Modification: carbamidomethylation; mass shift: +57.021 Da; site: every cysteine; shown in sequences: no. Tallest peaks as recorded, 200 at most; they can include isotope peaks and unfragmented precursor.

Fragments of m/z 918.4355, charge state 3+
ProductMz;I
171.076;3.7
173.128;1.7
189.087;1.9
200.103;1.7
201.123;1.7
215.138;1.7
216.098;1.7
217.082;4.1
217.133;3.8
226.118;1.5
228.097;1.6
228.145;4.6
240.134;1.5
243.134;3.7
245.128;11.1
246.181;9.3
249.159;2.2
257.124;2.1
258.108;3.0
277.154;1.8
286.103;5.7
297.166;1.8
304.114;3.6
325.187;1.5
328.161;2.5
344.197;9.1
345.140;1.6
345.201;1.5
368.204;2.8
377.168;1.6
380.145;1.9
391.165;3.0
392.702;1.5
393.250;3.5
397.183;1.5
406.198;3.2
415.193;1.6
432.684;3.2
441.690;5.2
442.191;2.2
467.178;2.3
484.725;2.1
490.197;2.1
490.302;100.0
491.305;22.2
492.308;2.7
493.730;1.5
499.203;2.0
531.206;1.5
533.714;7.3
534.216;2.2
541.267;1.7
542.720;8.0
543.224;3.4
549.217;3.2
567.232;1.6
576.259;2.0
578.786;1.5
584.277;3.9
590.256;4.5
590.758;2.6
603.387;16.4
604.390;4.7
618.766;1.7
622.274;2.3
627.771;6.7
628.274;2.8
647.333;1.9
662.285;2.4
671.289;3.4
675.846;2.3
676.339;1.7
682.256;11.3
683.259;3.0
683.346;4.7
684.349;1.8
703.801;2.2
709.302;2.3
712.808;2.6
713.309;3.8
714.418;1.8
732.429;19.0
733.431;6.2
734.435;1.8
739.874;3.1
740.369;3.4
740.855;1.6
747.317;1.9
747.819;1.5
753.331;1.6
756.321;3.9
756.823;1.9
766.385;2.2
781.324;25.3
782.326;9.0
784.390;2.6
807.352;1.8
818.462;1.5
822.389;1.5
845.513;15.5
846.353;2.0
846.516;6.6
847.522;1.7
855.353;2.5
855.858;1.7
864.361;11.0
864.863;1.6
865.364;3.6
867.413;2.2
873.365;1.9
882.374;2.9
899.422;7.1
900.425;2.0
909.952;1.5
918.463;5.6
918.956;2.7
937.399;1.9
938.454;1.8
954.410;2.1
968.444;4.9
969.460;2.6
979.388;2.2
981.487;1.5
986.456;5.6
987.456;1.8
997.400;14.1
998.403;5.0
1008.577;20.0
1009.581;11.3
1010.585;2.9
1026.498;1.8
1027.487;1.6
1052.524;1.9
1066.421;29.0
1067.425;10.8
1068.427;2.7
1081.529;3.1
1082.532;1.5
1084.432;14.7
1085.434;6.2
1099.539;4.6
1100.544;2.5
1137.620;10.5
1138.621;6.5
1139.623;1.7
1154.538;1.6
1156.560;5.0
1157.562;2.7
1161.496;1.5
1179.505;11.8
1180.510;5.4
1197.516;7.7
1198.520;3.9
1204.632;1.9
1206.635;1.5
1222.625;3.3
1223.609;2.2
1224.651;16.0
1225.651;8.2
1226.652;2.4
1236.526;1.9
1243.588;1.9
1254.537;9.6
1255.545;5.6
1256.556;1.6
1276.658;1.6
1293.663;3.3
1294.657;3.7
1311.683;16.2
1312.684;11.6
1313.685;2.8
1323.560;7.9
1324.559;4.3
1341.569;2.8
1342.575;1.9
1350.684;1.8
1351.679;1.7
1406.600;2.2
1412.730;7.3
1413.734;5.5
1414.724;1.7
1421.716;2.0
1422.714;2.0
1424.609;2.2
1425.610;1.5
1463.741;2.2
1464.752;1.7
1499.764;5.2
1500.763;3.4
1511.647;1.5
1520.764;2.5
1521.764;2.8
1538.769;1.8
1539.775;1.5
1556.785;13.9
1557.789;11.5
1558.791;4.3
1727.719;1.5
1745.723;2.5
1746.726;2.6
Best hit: RAS[+79.9663]ATDVTDSLGSTSSEYIEIPFVK (0.90); else RASAT[+79.9663]DVTDSLGSTSSEYIEIPFVK (0.05)
Modifications: phosphorylation on S3 | Monoisotopic mass: 2752.2844 Da | Error: +0.1 ppm | Backbone bonds with an ion: 20 of 24
Peak annotations, taking the likeliest candidate: 246.181 is y_2; 393.250 is y_3; 490.302 is y_4; 603.387 is y_5; 732.429 is y_6; 845.513 is y_7; 1008.577 is y_8; 1137.620 is y_9; 1224.651 is y_10; 1311.683 is y_11; 1412.730 is y_12; 1499.764 is y_13; 1556.785 is y_14; 228.145 is b_2; 567.232 is b_5; 682.256 is b_6; 781.324 is b_7; 391.165 is b_7^2; 882.374 is b_8; 441.690 is b_8^2; 997.400 is b_9; 499.203 is b_9^2; 1084.432 is b_10; 542.720 is b_10^2; 1197.516 is b_11; 1254.537 is b_12; 627.771 is b_12^2; 1341.569 is b_13; 671.289 is b_13^2; 1745.723 is b_17; 873.365 is b_17^2; 714.418 is y_6-18; 1206.635 is y_10-18; 1293.663 is y_11-18; 1294.657 is y_11-17; 1538.769 is y_14-18; 297.166 is b_3-98; 368.204 is b_4-98; 549.217 is b_5-18; 584.277 is b_6-98; 683.346 is b_7-98; 784.390 is b_8-98; 864.361 is b_8-18; 392.702 is b_8-98^2; 432.684 is b_8-18^2; 899.422 is b_9-98; 979.388 is b_9-18; 490.197 is b_9-18^2; 986.456 is b_10-98; 1066.421 is b_10-18; 493.730 is b_10-98^2; 533.714 is b_10-18^2; 1099.539 is b_11-98; 1179.505 is b_11-18; 590.256 is b_11-18^2; 1156.560 is b_12-98; 1236.526 is b_12-18; 578.786 is b_12-98^2; 618.766 is b_12-18^2; 1243.588 is b_13-98; 1323.560 is b_13-18; 662.285 is b_13-18^2; 1424.609 is b_14-18; 712.808 is b_14-18^2; 1511.647 is b_15-18; 756.321 is b_15-18^2; 1727.719 is b_17-18; 753.331 is a_7; 171.076 is int(ST-18); 173.128 is int(VT-28); 189.087 is int(ST); 201.123 is int(VT); 215.138 is int(IE-28); 217.082 is int(TD); 217.133 is int(PF-28); 243.134 is int(IE); 245.128 is int(PF); 249.159 is int(YI-28); 277.154 is int(YI); 286.103 is int(TDS-18); 304.114 is int(TDS); 344.197 is int(PFV); 380.145 is int(SEY); 406.198 is int(EYI); 467.178 is int(SSEY); 345.201 is int(PFV)+i; 442.191 is b_8^2+i; 491.305 is y_4+i; 492.308 is y_4+2i; 534.216 is b_10-18^2+i; 543.224 is b_10^2+i; 590.758 is b_11-18^2+i; 604.390 is y_5+i; 628.274 is b_12^2+i; 683.259 is b_6+i; 684.349 is b_7-98+i; 713.309 is b_14-18^2+i; 733.431 is y_6+i; 734.435 is y_6+2i; 756.823 is b_15-18^2+i; 782.326 is b_7+i; 846.516 is y_7+i; 847.522 is y_7+2i; 865.364 is b_8-18+i; 900.425 is b_9-98+i; 987.456 is b_10-98+i; 998.403 is b_9+i; 1009.581 is y_8+i; 1010.585 is y_8+2i; 1067.425 is b_10-18+i; 1068.427 is b_10-18+2i; 1085.434 is b_10+i; 1100.544 is b_11-98+i; 1138.621 is y_9+i; 1139.623 is y_9+2i; 1157.562 is b_12-98+i; 1180.510 is b_11-18+i; 1198.520 is b_11+i; 1225.651 is y_10+i; 1226.652 is y_10+2i; 1255.545 is b_12+i; 1256.556 is b_12+2i; 1312.684 is y_11+i; 1313.685 is y_11+2i; 1324.559 is b_13-18+i; 1342.575 is b_13+i; 1413.734 is y_12+i; 1414.724 is y_12+2i; 1425.610 is b_14-18+i; 1500.763 is y_13+i; 1539.775 is y_14-18+i; 1557.789 is y_14+i; 1558.791 is y_14+2i; 1746.726 is b_17+i

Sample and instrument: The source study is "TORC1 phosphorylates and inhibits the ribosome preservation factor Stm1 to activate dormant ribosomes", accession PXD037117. Species in the dataset: Saccharomyces cerevisiae and Homo sapiens. Conditions of this sample: extract: phosphopeptides (Fe(III)-IMAC enrichment). The measurements were made on Orbitrap Fusion Lumos.